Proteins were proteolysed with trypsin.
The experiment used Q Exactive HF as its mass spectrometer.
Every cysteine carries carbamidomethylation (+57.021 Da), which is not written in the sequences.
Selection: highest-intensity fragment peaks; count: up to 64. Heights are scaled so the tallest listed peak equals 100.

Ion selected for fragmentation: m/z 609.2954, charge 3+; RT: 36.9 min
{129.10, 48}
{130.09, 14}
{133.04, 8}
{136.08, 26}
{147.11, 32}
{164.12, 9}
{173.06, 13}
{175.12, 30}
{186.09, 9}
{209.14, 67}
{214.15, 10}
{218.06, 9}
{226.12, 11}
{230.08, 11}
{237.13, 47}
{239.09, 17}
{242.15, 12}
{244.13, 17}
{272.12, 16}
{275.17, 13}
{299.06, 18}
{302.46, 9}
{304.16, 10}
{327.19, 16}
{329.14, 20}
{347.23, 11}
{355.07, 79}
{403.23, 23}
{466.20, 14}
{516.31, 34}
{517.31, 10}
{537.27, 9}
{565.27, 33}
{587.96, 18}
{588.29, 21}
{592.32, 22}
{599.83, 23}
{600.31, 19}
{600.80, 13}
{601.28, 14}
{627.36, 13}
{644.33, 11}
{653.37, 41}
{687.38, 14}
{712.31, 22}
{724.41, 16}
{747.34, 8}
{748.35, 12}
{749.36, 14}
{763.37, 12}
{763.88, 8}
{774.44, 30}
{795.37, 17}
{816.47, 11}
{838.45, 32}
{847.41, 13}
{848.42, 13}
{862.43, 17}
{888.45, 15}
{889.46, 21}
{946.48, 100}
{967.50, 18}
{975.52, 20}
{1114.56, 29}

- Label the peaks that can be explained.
  175.12 y1, 304.16 y2, 403.23 y3, 516.31 y4, 653.37 y5, 327.19 y5 2+, 724.41 y6, 838.45 y7, 967.50 y8, 1114.56 y9, 795.37 y13 2+, 237.13 b2, 466.20 b4, 565.27 b5, 712.31 b6, 763.37 y13-CH4SO 2+, 209.14 a2, 537.27 a5, 587.96 prec-CH4SO 3+, 329.14 internal VDN, 588.29 prec-CH4SO 3+ iso1

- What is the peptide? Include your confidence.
  HVDNVM[Oxidation]FENAHLVER
ID confidence: high
Next best: none close

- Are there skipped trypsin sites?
  Count: 0.

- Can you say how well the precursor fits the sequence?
  The theoretical value, m/z 609.2932, yields a relative error of +3.6 ppm.

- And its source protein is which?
  Nuclear protein localization protein 4 homolog (A0A7M7TDU7), residues 246 to 260 (shared; other genes: 2).